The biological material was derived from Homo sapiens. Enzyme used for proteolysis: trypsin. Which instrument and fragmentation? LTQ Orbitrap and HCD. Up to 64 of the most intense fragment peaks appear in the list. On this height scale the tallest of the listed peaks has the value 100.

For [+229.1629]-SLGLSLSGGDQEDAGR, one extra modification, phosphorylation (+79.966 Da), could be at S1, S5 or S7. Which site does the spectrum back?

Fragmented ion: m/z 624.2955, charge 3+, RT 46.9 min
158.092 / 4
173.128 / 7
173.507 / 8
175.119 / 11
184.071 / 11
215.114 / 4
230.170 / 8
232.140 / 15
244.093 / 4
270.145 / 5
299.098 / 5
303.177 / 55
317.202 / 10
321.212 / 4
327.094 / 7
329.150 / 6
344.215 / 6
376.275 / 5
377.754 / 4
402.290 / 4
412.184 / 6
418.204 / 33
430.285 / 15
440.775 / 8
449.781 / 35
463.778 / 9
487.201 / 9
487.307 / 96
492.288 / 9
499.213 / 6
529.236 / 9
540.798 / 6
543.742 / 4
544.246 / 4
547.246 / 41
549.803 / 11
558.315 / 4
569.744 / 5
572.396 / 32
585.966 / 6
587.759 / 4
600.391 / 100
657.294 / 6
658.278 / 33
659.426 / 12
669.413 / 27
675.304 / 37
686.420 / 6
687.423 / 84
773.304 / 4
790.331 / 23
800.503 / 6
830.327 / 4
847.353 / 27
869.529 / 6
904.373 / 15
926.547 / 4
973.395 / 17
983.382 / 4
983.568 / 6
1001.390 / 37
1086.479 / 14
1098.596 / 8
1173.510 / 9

Modified at S7: [+229.1629]-SLGLSLS[+79.9663]GGDQEDAGR. The signal assigned to b5+ at 687.423 and b6+ at 800.503 is compatible with S7 and not with S5. What is seen for b3+ at 487.307, b4+ at 600.391 and b5+ at 687.423 fits S7 and does not fit S1.

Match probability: 99%
Peak annotations: 158.092 is y1-NH3+, 175.119 is y1+, 215.114 is y2-NH3+, 230.170 is whole tag, 232.140 is y2+, 244.093 is internal DQ, 303.177 is y3+, 317.202 is b1+, 329.150 is y6-H2O++, 402.290 is a2+, 418.204 is y4+, 430.285 is b2+, 487.201 is y10-H3PO4++, 487.307 is b3+, 529.236 is y5-H2O+, 543.742 is y11-H3PO4++, 544.246 is y11-H3PO4++ iso1, 547.246 is y5+, 572.396 is a4+, 600.391 is b4+, 657.294 is y6-H2O+, 658.278 is y6-NH3+, 659.426 is a5+, 669.413 is b5-H2O+, 675.304 is y6+, 687.423 is b5+, 773.304 is y7-NH3+, 790.331 is y7+, 800.503 is b6+, 830.327 is y8-NH3+, 847.353 is y8+, 869.529 is b7-H3PO4+, 904.373 is y9+, 926.547 is b8-H3PO4+, 973.395 is y10-H3PO4+, 983.568 is b9-H3PO4+, 1086.479 is y11-H3PO4+, 1098.596 is b10-H3PO4+, 1173.510 is y12-H3PO4+